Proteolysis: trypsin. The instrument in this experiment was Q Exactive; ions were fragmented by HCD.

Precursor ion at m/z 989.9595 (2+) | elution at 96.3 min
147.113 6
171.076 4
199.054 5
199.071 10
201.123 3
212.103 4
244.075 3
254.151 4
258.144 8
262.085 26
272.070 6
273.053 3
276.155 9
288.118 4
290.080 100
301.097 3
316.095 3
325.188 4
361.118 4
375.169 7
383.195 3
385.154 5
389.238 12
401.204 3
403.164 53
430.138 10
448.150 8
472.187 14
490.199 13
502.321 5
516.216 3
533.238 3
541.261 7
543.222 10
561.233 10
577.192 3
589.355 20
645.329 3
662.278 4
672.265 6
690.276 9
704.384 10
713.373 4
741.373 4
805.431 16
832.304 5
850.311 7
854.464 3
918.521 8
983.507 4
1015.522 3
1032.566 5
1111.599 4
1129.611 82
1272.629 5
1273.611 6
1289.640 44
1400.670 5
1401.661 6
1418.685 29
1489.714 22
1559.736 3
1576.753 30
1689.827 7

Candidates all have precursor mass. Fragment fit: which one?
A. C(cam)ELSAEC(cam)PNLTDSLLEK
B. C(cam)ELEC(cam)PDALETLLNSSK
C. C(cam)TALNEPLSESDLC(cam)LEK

A fits best.

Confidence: confident, 99%
Marked peaks: y1 = 147.113, int. LS = 201.123, int. PN = 212.103, y2-H2O = 258.144, a2 = 262.085, b2-H2O = 272.070, y2 = 276.155, int. SAE = 288.118, b2 = 290.080, int. PNL = 325.188, int. AEC(cam) = 361.118, a3 = 375.169, b3-H2O = 385.154, y3 = 389.238, int. ELSA = 401.204, b3 = 403.164, int. SAEC(cam) = 448.150, b4-H2O = 472.187, b4 = 490.199, y4 = 502.321, a5 = 533.238, int. PNLTD = 541.261, b5-H2O = 543.222, b5 = 561.233, y5 = 589.355, y11^2 = 645.329, a6 = 662.278, b6-H2O = 672.265, b6 = 690.276, y6 = 704.384, y7 = 805.431, b7-H2O = 832.304, b7 = 850.311, y8 = 918.521, y9-NH3 = 1015.522, y9 = 1032.566, y10-H2O = 1111.599, y10 = 1129.611, y11 = 1289.640, y12-H2O = 1400.670, y12-NH3 = 1401.661, y12 = 1418.685, y13 = 1489.714, y14-NH3 = 1559.736, y14 = 1576.753, y15 = 1689.827